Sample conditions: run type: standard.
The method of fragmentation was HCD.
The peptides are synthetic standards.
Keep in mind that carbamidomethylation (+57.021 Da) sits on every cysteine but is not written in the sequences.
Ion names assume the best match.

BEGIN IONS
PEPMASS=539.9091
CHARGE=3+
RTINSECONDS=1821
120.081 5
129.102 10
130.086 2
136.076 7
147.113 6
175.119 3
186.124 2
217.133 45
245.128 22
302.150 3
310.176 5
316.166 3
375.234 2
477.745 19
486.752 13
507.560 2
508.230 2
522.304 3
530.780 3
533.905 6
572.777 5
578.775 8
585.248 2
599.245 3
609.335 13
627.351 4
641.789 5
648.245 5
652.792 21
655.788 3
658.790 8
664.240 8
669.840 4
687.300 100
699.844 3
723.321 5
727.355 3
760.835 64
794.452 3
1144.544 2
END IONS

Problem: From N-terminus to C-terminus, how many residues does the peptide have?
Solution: 14 amino acid residues.

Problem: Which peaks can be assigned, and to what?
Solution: y1 = 175.119, y3 = 375.234, y4 = 522.304, y5 = 609.335, y7 = 794.452, y8++ = 477.745, y10++ = 578.775, y11++ = 658.790, y12++ = 687.300, y13++ = 760.835, y13+++ = 507.560, b2 = 245.128, b3 = 302.150, b6 = 664.240, a2 = 217.133, parent-H2O+++ = 533.905, int(GK) = 186.124, immonium F = 120.081

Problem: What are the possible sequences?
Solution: PFGCSDCGKSFSLR (confidence 99%)